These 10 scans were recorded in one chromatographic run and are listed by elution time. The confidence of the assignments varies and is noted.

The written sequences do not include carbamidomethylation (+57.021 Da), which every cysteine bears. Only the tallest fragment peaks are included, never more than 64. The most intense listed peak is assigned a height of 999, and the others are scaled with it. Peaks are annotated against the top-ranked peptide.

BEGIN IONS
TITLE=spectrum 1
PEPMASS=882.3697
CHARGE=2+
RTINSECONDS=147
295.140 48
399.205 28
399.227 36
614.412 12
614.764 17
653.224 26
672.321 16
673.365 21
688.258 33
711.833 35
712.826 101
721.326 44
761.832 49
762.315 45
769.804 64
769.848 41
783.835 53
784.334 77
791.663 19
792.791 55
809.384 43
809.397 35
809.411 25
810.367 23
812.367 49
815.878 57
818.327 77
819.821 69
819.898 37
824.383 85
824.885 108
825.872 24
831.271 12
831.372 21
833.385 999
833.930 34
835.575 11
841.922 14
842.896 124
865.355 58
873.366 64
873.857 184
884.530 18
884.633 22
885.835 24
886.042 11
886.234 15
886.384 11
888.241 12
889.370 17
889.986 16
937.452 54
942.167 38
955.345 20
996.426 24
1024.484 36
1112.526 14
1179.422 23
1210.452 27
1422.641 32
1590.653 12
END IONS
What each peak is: 399.205 [y3 +SHR], 809.397 [y7], 937.452 [y8 +Q], 1024.484 [y9 +S], 818.327 [y14++], 653.224 [b5], 955.345 [b8 +SSQ], 1179.422 [b10 +HS], 1422.641 [y13-H3PO4], 833.385 [precursor-H3PO4++], 873.366 [precursor-H2O++], 873.857 [precursor-NH3++]
Candidates:
1. KDS[Phospho]QNSSQHSVSSHR, probable, 90%
2. KDSQNS[Phospho]SQHSVSSHR, outside chance, 5%
Calculated monoisotopic mass: 1762.7384 Da; Precursor mass error: -7.7 ppm; Source protein: Membrane-associated guanylate kinase, WW and PDZ domain-containing protein 1 (MAGI1, Q96QZ7); Observed mass: 1762.725 Da

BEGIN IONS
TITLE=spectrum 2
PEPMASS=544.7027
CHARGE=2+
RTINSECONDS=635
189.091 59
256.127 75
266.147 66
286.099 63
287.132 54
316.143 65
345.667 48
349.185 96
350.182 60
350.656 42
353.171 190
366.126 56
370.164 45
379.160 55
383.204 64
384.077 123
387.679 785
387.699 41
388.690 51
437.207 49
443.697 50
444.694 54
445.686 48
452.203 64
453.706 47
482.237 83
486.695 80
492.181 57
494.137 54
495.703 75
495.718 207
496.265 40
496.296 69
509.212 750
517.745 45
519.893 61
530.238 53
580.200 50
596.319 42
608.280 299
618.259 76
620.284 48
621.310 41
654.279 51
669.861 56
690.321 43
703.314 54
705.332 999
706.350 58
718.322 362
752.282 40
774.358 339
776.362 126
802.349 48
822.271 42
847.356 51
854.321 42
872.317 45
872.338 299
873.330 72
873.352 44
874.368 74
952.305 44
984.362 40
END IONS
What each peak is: 349.185 [y3 +SSR], 509.212 [y4 +C], 608.280 [y5 +V], 705.332 [y6 +P], 353.171 [y6++], 872.338 [y7 +S[Phospho]], 384.077 [b3 +SES[Phospho]], 580.200 [b5 +PV], 492.181 [y4-NH3], 774.358 [y7-H3PO4], 854.321 [y7-H2O], 387.679 [y7-H3PO4++], 452.203 [y8-H3PO4++], 286.099 [b3-H3PO4], 495.718 [precursor-H3PO4++]
Candidates:
1. SES[Phospho]PVCSSR, secure, 99%
Calculated monoisotopic mass: 1087.4005 Da; Precursor mass error: -8.9 ppm; Source protein: RNA polymerase II elongation factor ELL2 (ELL2, O00472); Observed mass: 1087.391 Da

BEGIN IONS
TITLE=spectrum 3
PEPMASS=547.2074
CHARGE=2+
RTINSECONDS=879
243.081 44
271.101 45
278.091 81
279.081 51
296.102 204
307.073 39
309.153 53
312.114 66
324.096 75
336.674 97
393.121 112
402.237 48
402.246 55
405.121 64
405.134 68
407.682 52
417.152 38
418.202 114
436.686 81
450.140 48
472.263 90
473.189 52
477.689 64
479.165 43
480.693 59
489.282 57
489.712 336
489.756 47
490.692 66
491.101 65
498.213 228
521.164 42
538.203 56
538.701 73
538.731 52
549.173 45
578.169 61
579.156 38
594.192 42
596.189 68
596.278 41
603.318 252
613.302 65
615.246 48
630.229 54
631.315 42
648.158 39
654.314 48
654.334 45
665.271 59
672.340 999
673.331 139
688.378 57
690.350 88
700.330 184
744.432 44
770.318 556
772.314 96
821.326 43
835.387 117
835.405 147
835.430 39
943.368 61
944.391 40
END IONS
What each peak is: 402.246 [y3 +VQR], 489.282 [y4 +S], 603.318 [y6 +GG], 770.318 [y7 +S[Phospho]], 324.096 [b2 +CY], 491.101 [b3 +S[Phospho]], 672.340 [y7-H3PO4], 336.674 [y7-H3PO4++], 835.405 [y8-H3PO4], 418.202 [y8-H3PO4++], 393.121 [b3-H3PO4], 450.140 [b4-H3PO4], 594.192 [b6-H3PO4], 821.326 [b8-H3PO4], 296.102 [a2], 498.213 [precursor-H3PO4++], 538.203 [precursor-H2O++], 538.701 [precursor-NH3++]
Candidates:
1. CYS[Phospho]GGSVQR, secure, 99%
Calculated monoisotopic mass: 1092.4060 Da; Precursor mass error: -5.2 ppm; Source protein: Protein FAM53B (FAM53B, Q14153); Observed mass: 1092.400 Da

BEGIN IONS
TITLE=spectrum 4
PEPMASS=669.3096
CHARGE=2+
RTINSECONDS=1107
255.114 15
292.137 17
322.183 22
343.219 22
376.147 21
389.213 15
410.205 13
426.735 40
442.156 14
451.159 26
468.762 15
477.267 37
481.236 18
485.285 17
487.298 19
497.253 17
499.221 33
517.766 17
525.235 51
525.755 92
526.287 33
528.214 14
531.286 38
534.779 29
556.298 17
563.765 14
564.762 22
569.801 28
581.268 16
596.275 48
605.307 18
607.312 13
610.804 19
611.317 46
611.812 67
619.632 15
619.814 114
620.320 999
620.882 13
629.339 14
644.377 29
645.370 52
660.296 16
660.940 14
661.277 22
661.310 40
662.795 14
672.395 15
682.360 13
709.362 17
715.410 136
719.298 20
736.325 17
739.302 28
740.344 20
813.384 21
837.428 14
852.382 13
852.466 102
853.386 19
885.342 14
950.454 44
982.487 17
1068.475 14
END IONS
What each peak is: 528.214 [y4], 813.384 [y7 +ALT], 950.454 [y8 +H], 525.235 [b5], 596.275 [b6 +A], 709.362 [b7 +L], 531.286 [y5-H3PO4], 644.377 [y6-H3PO4], 715.410 [y7-H3PO4], 852.466 [y8-H3PO4], 426.735 [y8-H3PO4++], 526.287 [y10-H3PO4++], 569.801 [y11-H3PO4++], 620.320 [precursor-H3PO4++], 660.296 [precursor-H2O++], 322.183 [int HAL]
Candidates:
1. TSAQHALTS[Phospho]VSR, uncertain, 55%
2. TSAQHALTSVS[Phospho]R, uncertain, 40%
Source protein: C-X-C chemokine receptor type 4 (CXCR4, P61073); Observed mass: 1336.605 Da

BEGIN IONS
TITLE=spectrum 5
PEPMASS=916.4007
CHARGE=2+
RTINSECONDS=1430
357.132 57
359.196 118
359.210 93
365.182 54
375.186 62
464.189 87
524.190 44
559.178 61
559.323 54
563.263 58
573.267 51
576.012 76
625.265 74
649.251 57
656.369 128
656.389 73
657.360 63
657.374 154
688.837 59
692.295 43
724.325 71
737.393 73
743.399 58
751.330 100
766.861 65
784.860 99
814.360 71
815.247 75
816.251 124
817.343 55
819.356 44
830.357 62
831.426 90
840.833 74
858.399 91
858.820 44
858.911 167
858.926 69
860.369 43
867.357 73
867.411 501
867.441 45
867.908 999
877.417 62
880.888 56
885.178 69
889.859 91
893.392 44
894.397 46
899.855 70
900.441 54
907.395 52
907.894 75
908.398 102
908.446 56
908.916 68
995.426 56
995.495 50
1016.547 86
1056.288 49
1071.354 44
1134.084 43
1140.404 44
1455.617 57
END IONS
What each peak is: 359.210 [y3 +PSR], 559.323 [y5 +SL], 656.369 [y6 +P], 743.399 [y7 +S], 1016.547 [y10 +VSS], 816.251 [b7], 900.441 [y9-NH3], 724.325 [y14-H3PO4++], 817.343 [b8-H3PO4], 867.411 [precursor-H3PO4++], 907.395 [precursor-H2O++], 907.894 [precursor-NH3++], 867.908 [precursor-H3PO4++ M+1], 908.398 [precursor-NH3++ M+1]
Candidates:
1. KSASS[Phospho]CDVSSSPSLPSR, uncertain, 45%
2. KSAS[Phospho]SCDVSSSPSLPSR, outside chance, 30%
3. KS[Phospho]ASSCDVSSSPSLPSR, outside chance, 15%
Source protein: GATOR1 complex protein DEPDC5 (DEPDC5, O75140); Observed mass: 1830.787 Da

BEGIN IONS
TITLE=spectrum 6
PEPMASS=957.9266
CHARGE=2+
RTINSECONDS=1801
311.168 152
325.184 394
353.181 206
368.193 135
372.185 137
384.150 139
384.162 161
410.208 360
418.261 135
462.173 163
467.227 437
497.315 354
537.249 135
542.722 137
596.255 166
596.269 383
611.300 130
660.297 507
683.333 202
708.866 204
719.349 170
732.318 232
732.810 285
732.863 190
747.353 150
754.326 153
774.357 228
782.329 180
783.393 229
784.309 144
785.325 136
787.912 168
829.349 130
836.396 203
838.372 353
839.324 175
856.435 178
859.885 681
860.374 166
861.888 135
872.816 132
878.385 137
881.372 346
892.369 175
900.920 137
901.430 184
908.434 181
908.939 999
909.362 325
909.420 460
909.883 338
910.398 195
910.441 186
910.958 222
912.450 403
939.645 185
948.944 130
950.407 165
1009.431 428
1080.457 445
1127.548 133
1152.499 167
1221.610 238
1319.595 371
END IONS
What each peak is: 497.315 [y4], 881.372 [y7 +GCS[Phospho]], 1009.431 [y9 +GA], 1080.457 [y10 +A], 1319.595 [y13 +PAA], 660.297 [y13++], 838.372 [y17++], 353.181 [b4], 410.208 [b5 +G], 467.227 [b6 +G], 596.269 [b7 +E], 783.393 [y7-H3PO4], 1221.610 [y13-H3PO4], 611.300 [y13-H3PO4++], 732.863 [y16-H3PO4++], 908.939 [precursor-H3PO4++], 368.193 [int PAAAG]
Candidates:
1. [Gln->pyro-Glu]-QAGIGGEPAAAGAGCS[Phospho]PRPK, probable, 90%
Calculated monoisotopic mass: 1913.8455 Da; Precursor mass error: -3.6 ppm; Source protein: Male-specific lethal 1 homolog (MSL1, Q68DK7); Observed mass: 1913.839 Da

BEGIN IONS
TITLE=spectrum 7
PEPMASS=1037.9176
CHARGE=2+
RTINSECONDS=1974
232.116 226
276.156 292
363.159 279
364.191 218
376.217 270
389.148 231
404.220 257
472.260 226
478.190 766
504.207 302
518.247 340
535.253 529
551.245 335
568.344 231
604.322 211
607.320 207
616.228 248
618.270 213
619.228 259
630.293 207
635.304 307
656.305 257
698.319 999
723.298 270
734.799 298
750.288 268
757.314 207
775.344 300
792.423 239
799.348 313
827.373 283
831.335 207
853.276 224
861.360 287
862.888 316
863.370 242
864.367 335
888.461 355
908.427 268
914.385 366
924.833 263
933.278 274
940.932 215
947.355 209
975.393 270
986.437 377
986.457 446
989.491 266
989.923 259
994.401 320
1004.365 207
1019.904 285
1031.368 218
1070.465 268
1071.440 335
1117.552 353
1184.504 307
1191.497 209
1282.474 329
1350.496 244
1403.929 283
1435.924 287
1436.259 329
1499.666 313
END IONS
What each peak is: 276.156 [y2 +EK], 535.253 [y4 +CV], 698.319 [y5 +Y], 827.373 [y6 +E], 914.385 [y7 +S], 1282.474 [y10 +NS[Phospho]S], 478.190 [b4], 1070.465 [y9-H3PO4], 1184.504 [y10-H3PO4], 1499.666 [y13-H3PO4], 389.148 [int CVE]
Candidates:
1. AYQDTTLNS[Phospho]SSEYCVEK, uncertain, 50%
2. AYQDTTLNSS[Phospho]SEYCVEK, uncertain, 40%
3. AYQDTTLNSSS[Phospho]EYCVEK, outside chance, 5%
Source protein: Putative pre-mRNA-splicing factor ATP-dependent RNA helicase DHX32 (DHX32, Q7L7V1); Observed mass: 2073.821 Da

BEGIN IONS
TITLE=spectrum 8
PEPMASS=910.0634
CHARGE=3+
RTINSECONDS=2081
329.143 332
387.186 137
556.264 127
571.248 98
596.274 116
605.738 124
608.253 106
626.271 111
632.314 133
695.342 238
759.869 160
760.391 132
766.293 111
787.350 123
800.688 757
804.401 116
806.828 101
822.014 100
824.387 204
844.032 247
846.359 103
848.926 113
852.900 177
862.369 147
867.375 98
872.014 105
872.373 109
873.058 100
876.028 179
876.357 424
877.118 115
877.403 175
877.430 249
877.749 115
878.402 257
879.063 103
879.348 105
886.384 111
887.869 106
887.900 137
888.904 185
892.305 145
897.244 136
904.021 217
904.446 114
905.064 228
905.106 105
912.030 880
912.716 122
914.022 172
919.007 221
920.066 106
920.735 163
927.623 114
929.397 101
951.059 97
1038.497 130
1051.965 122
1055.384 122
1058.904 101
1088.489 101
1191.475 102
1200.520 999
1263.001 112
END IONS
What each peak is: 605.738 [y12++], 887.869 [y17++], 1051.965 [y20++ +QLS], 1200.520 [y23++ +PEA], 867.375 [y25+++ +AE], 329.143 [b4], 626.271 [b7 +PEA], 695.342 [b14++], 759.869 [b15++ +E], 824.387 [b16++ +E], 852.900 [b17++ +G], 879.348 [y17-NH3++], 1038.497 [y21-H3PO4++], 877.403 [precursor-H3PO4+++]
Candidates:
1. GAAEPEAQLSNHLAEEGPAEGS[Phospho]GEAAR, probable, 90%
Calculated monoisotopic mass: 2727.1773 Da; Precursor mass error: -3.3 ppm; Source protein: Chloride intracellular channel protein 6 (CLIC6, Q96NY7); Observed mass: 2727.168 Da

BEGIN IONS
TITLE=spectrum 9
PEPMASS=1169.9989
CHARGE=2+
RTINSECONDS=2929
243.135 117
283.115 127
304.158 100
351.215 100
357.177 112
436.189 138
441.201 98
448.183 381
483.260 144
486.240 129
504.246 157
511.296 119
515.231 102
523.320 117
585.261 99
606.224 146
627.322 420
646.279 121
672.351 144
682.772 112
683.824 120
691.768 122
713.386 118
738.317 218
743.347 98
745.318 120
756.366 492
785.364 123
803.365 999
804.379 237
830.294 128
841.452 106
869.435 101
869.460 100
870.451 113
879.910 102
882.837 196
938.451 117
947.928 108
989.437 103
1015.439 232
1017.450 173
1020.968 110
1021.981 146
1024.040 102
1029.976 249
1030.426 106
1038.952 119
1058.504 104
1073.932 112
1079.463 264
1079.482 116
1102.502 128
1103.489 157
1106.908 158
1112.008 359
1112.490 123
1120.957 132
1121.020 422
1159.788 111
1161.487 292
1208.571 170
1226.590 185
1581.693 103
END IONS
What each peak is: 304.158 [y2 +ER], 504.246 [y4 +EA], 803.365 [y7 +PMA], 1015.439 [y9 +PD], 1030.426 [y18++], 627.322 [b6], 756.366 [b7 +E], 869.460 [b8 +L], 486.240 [y4-H2O], 785.364 [y7-H2O], 743.347 [y14-H3PO4++], 1029.976 [y19-H3PO4++], 938.451 [b9-H2O], 1226.590 [b12-H3PO4], 1073.932 [b20-H2O++], 841.452 [a8], 1121.020 [precursor-H3PO4++], 1161.487 [precursor-NH3++]
Candidates:
1. [Gln->pyro-Glu]-QAPPHIELSNSS[Phospho]PDPMAEAER, favoured, 65%
2. [Gln->pyro-Glu]-QAPPHIELS[Phospho]NSSPDPMAEAER, outside chance, 15%
3. [Gln->pyro-Glu]-QAPPHIELSNS[Phospho]SPDPMAEAER, outside chance, 10%
Source protein: PALM2-AKAP2 fusion protein (PALM2AKAP2, Q9Y2D5); Observed mass: 2337.983 Da

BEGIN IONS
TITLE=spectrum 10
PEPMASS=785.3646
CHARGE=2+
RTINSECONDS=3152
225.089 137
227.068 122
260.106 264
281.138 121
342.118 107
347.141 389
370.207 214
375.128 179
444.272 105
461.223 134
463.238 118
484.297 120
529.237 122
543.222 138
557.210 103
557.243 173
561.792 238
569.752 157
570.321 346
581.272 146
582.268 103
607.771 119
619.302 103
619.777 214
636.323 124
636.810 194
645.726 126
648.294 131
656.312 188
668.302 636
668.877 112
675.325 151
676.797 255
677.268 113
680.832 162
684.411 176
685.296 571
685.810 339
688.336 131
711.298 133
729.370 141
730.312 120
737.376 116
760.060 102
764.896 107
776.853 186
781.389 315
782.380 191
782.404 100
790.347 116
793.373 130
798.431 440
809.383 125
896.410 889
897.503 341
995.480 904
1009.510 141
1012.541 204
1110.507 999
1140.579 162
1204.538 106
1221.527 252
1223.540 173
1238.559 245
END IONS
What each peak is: 581.272 [y5], 668.302 [y6 +S], 781.389 [y7 +L], 896.410 [y8 +D], 995.480 [y9 +V], 1110.507 [y10 +D], 1238.559 [y11 +Q], 619.777 [y11++], 685.296 [y12++ +M], 370.207 [y4-H3PO4], 570.321 [y6-H3PO4], 798.431 [y8-H3PO4], 897.503 [y9-H3PO4], 1012.541 [y10-H3PO4], 1140.579 [y11-H3PO4], 1221.527 [y11-NH3], 636.323 [y12-H3PO4++], 676.797 [y12-NH3++], 557.243 [b5-H2O], 656.312 [b6-H2O], 776.853 [precursor-NH3++], 260.106 [int MQ]
Candidates:
1. ISMQDVDLSLGS[Phospho]PK, secure, 99%
Calculated monoisotopic mass: 1568.7157 Da; Precursor mass error: -0.7 ppm; Source protein: Neuroblast differentiation-associated protein AHNAK (AHNAK, Q09666); Observed mass: 1568.715 Da

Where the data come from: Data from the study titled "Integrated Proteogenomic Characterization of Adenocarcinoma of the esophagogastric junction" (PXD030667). The sample was obtained from Homo sapiens. Proteogenomic study of adenocarcinoma of the esophagogastric junction (AEG), profiling the proteome and phosphoproteome of tumor tissues and paired normal adjacent tissues from 103 untreated patients. Tumor versus normal differences and proteomic subtypes of tumors were examined. Digestion enzyme: trypsin. The spectra were recorded on autoflex.